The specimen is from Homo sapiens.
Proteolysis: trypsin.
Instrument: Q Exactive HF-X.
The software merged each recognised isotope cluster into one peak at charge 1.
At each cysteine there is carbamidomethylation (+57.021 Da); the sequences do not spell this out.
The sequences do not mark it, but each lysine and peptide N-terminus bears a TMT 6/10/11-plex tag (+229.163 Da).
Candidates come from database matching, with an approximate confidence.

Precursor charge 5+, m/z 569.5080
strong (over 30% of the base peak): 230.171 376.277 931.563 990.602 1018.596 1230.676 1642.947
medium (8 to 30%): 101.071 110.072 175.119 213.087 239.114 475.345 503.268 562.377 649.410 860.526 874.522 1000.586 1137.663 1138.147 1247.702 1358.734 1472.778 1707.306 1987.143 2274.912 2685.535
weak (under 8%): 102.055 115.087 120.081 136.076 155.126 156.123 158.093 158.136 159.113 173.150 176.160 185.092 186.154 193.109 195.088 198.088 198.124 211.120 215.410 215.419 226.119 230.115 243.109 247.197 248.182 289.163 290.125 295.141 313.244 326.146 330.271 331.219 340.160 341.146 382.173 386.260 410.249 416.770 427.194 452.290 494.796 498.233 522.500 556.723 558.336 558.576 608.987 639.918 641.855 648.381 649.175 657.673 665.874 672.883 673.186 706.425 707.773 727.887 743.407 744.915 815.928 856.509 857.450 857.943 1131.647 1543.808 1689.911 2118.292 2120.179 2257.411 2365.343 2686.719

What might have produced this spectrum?
TGDKASPDQNASTHTPQSSVK
Est. probability: 0.99
Other contenders: none in contention

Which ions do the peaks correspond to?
[(101.07, "imm. Q"), (110.07, "imm. H"), (185.09, "int. SP"), (198.12, "int. PQ-CO"), (211.12, "int. TH-CO"), (213.09, "int. PD"), (226.12, "int. PQ"), (230.17, "cleaved tag"), (239.11, "int. TH"), (243.11, "int. QN"), (326.15, "int. STH"), (331.22, "b1"), (340.16, "int. THT"), (341.15, "int. PDQ"), (376.28, "y1"), (427.19, "int. STHT"), (475.35, "y2"), (503.27, "b3"), (562.38, "y3"), (641.86, "y10-H2O++"), (649.41, "y4"), (727.89, "b10-H2O++"), (815.93, "b12++"), (856.51, "y6-H2O"), (857.45, "b13-H2O++"), (857.94, "b13-NH3++"), (860.53, "b4"), (874.52, "y6"), (931.56, "b5"), (990.60, "a6"), (1000.59, "b6-H2O"), (1018.60, "b6"), (1230.68, "b8"), (1358.73, "b9"), (1472.78, "b10"), (1543.81, "b11")]

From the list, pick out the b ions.
b1, b3, b4, b5, b6, b8, b9, b10, b11 and b12.